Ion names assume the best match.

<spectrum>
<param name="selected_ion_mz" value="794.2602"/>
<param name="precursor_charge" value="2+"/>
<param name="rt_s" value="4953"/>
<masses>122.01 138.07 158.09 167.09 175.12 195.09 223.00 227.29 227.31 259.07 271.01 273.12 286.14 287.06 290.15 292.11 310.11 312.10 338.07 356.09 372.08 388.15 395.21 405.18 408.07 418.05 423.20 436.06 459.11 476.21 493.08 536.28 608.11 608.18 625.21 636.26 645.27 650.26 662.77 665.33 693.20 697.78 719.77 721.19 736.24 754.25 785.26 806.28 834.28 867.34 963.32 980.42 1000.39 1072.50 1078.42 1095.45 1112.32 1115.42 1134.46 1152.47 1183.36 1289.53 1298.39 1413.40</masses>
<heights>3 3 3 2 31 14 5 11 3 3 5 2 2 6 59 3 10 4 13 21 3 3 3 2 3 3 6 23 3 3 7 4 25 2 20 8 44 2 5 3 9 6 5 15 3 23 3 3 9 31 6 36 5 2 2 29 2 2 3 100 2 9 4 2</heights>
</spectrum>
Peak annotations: y1 +R = 175.12, y2 +D = 290.15, y3 +D = 405.18, y4 +A = 476.21, y5 +C[Methylthio] = 625.21, y6 +E = 754.25, y7 +L = 867.34, y8 +L = 980.42, y9 +D = 1095.45, y10 +G = 1152.47, y11 +H = 1289.53, y11(2+) = 645.27, y12(2+) +C[Methylthio] = 719.77, b3 +C[Methylthio]C[Methylthio]H = 436.06, b4 +G = 493.08, b5 +D = 608.11, b6 +L = 721.19, b7 +L = 834.28, b8 +E = 963.32, b9 +C[Methylthio] = 1112.32, b10 +A = 1183.36, b11 +D = 1298.39, b12 +D = 1413.40, y1-NH3 = 158.09, y2-NH3 = 273.12, y3-NH3 = 388.15, y5-NH3 = 608.18, y6-H2O = 736.24, y9-NH3 = 1078.42, y10-H2O = 1134.46, y11-H2O(2+) = 636.26, b3-H2O = 418.05, a1 = 122.01, a2 = 271.01, a3 = 408.07, a6 = 693.20, a7 = 806.28, p-H2O(2+) = 785.26, HG-CO internal = 167.09, HG internal = 195.09, C[Methylthio]H-CO internal = 259.07, GDL internal = 286.14, C[Methylthio]H internal = 287.06, HGD internal = 310.11, HGDL internal = 423.20, C[Methylthio]HGD internal = 459.11
Rank 1: C[Methylthio]C[Methylthio]HGDLLEC[Methylthio]ADDR
Conf.: secure, 99%
PTMs: methylthio (MMTS) blocking on C1, methylthio (MMTS) blocking on C2 and methylthio (MMTS) blocking on C9
Elemental formula: C58H94N18O22S6
Error: -3.5 ppm
Bond coverage: 12 of 12
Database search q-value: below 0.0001
Residues the ladder does not order: none

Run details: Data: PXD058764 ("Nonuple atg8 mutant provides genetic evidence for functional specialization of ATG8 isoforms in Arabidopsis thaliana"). The sample under study is from Arabidopsis thaliana. Recorded for this sample: strain: Col-0; material: seedlings, 7-day-old; extract: streptavidin pull-down of biotinylated proteins, on-bead trypsin digest. For digestion, trypsin was used. Instrument: Orbitrap Exploris 480; fragmentation: HCD.